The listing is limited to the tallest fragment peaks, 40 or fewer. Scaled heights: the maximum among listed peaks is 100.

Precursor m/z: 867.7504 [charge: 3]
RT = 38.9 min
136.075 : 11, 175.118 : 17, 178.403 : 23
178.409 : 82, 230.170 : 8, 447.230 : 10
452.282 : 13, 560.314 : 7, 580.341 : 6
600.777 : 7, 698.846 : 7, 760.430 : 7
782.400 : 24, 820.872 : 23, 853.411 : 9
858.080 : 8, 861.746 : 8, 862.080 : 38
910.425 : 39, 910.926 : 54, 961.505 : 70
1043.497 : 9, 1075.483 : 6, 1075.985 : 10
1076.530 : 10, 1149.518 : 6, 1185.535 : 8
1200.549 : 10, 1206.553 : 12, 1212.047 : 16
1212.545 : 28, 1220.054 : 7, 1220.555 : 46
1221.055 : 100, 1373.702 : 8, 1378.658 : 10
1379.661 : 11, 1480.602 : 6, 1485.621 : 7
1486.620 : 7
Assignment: unidentified
Neutral mass: 2600.229 Da

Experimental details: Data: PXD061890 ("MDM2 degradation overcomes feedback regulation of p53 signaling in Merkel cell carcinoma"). Source species: Homo sapiens. Peptides were generated by digestion with trypsin. Note that the data were acquired on Orbitrap Fusion Lumos with HCD fragmentation.